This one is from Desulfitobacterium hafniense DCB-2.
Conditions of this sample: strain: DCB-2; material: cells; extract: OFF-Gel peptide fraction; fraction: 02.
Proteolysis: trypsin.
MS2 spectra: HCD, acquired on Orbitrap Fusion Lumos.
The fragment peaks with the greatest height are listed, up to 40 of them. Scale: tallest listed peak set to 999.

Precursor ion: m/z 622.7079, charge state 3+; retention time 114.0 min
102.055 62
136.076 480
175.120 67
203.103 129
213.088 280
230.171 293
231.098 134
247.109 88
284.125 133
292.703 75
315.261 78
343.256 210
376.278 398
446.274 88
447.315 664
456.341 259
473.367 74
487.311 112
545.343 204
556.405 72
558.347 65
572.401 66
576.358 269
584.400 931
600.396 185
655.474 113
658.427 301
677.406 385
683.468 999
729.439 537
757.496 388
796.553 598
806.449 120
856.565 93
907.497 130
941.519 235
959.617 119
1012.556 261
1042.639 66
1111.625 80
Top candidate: [TMT6plex]-ILQVLYTETEAK[TMT6plex] [confident]
Calculated mass: 1865.0916 Da | Matched intensity: 69% | Observed mass: 1865.102 Da | Residues whose order the peaks leave open: none
Annotation: imm E 102.055, imm Y 136.076, internal TE-CO 203.103, internal TE-H2O 213.088, cleaved tag 230.171, internal TE 231.098, a(1) 315.261, b(1) 343.256, y(1) 376.278, y(2) 447.315, b(2) 456.341, a(3) 556.405, y(3)-H2O 558.347, y(3) 576.358, b(3) 584.400, a(4) 655.474, y(4) 677.406, b(4) 683.468, b(5) 796.553, y(5) 806.449, y(6) 907.497, b(6) 959.617
Likely also present: [TMT6plex]-LSGLEPDAVVIVATVR, 3+, precursor 623.38. Ions: y(1) 175.120, y(4) 446.274, b(3) 487.311, y(5) 545.343, b(4) 600.396, y(6) 658.427, b(5) 729.439, y(7) 757.496, y(8) 856.565, b(7) 941.519, b(8) 1012.556, b(9) 1111.625